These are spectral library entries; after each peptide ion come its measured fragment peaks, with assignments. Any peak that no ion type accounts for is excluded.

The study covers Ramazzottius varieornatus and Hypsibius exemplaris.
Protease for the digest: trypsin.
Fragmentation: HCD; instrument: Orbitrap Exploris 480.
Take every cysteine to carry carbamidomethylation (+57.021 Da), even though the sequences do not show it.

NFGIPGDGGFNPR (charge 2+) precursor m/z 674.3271
[158.093, 24] [y1-NH3],
[175.119, 12] [y1],
[234.124, 121] [a2],
[245.093, 32] [b2-NH3],
[255.144, 13] [y2-NH3],
[262.119, 491] [b2],
[270.110, 14] [internal PGD],
[272.172, 31] [y2],
[301.131, 14] [b3-H2O],
[302.114, 41] [b3-NH3],
[319.140, 438] [b3],
[404.230, 41] [a4],
[432.224, 28] [b4],
[458.718, 106] [y9(2+)],
[647.326, 123] [y6],
[762.357, 27] [y7],
[819.376, 38] [y8],
[898.423, 14] [y9-H2O],
[916.427, 999] [y9],
[1029.514, 16] [y10],
[1086.532, 83] [y11]
Assignment confidence: 99%

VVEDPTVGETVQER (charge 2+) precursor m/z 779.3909
[171.149, 603] [a2],
[181.098, 57] [internal PT-H2O],
[199.108, 52] [internal PT],
[199.144, 412] [b2],
[328.188, 65] [b3],
[443.213, 109] [b4],
[558.289, 334] [y10(2+)],
[632.336, 72] [y5],
[641.315, 61] [b6],
[818.400, 779] [y7],
[917.462, 253] [y8],
[1018.521, 132] [y9],
[1097.559, 57] [y10-H2O],
[1115.570, 999] [y10],
[1359.646, 304] [y12]
Assignment confidence: 99%

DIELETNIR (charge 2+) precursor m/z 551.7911
[175.119, 64] [y1],
[201.124, 999] [a2],
[215.140, 61] [internal IE-CO],
[225.124, 30] [internal IE-H2O],
[229.119, 257] [b2],
[243.134, 32] [internal IE],
[288.203, 27] [y2],
[358.161, 108] [b3],
[385.221, 13] [y3-NH3],
[402.248, 32] [y3],
[503.295, 181] [y4],
[614.330, 42] [y5-H2O],
[632.336, 302] [y5],
[745.421, 369] [y6],
[856.451, 94] [y7-H2O],
[874.464, 551] [y7]
Assignment confidence: 99%

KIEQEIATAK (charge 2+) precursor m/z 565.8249
[129.102, 999] [y1-H2O],
[130.086, 100] [y1-NH3],
[147.112, 220] [y1],
[200.140, 34] [y2-H2O],
[218.150, 147] [y2],
[224.176, 38] [b2-H2O],
[242.186, 56] [b2],
[319.198, 114] [y3],
[387.149, 45] [internal EQE],
[390.234, 125] [y4],
[503.322, 48] [y5],
[556.820, 60] [parent-H2O(2+)],
[557.312, 226] [parent-NH3(2+)],
[628.329, 71] [b5],
[632.359, 75] [y6],
[741.413, 49] [b6],
[760.421, 135] [y7],
[812.455, 81] [b7],
[871.452, 94] [y8-H2O],
[889.464, 555] [y8],
[895.492, 66] [b8-H2O],
[913.499, 42] [b8],
[984.537, 69] [b9],
[1002.549, 306] [y9]
Assignment confidence: 99%

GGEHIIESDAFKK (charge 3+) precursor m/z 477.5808
[175.071, 96] [internal SD-CO],
[187.071, 79] [internal GE],
[203.066, 82] [internal SD],
[223.155, 128] [internal HI-CO],
[247.161, 227] [y4(2+)],
[249.097, 63] [internal EH-H2O],
[251.150, 86] [internal HI],
[257.197, 63] [y2-H2O],
[267.111, 82] [internal EH],
[274.104, 234] [internal SDA],
[275.207, 401] [y2],
[276.172, 287] [internal FK],
[304.672, 99] [y5(2+)],
[324.132, 129] [internal GEH],
[348.189, 237] [y6(2+)],
[353.157, 163] [a4],
[368.683, 63] [b7(2+)],
[380.193, 70] [internal EHI],
[381.152, 523] [b4],
[403.705, 105] [y7-H2O(2+)],
[422.279, 358] [y3],
[437.214, 96] [internal GEHI],
[466.242, 429] [a5],
[471.578, 70] [parent-H2O(3+)],
[493.314, 518] [y4],
[494.238, 999] [b5],
[579.327, 105] [a6],
[590.329, 68] [y5-H2O],
[591.309, 61] [y5-NH3],
[594.321, 66] [y10(2+)],
[607.320, 660] [b6],
[608.335, 553] [y5],
[695.373, 660] [y6],
[708.364, 82] [a7],
[736.363, 250] [b7],
[806.404, 263] [y7-H2O],
[823.402, 83] [b8],
[824.416, 290] [y7],
[937.498, 139] [y8],
[938.426, 80] [b9]
Assignment confidence: 99%

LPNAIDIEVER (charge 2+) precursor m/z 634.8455
[158.092, 73] [y1-NH3],
[175.119, 154] [y1],
[183.150, 235] [a2],
[184.108, 83] [internal PN-CO],
[186.088, 65] [internal NA],
[211.144, 161] [b2],
[212.103, 385] [internal PN],
[283.140, 383] [internal PNA],
[304.161, 53] [y2],
[325.188, 155] [b3],
[368.229, 169] [a4],
[396.223, 241] [b4],
[403.228, 104] [y3],
[511.255, 80] [internal PNAID],
[532.274, 218] [y4],
[569.306, 80] [y10-H2O(2+)],
[569.788, 85] [y10-NH3(2+)],
[578.303, 820] [y10(2+)],
[645.358, 400] [y5],
[760.383, 999] [y6],
[873.465, 634] [y7],
[944.503, 635] [y8],
[1041.521, 97] [y9-NH3],
[1058.551, 981] [y9],
[1155.597, 202] [y10]
Assignment confidence: 99%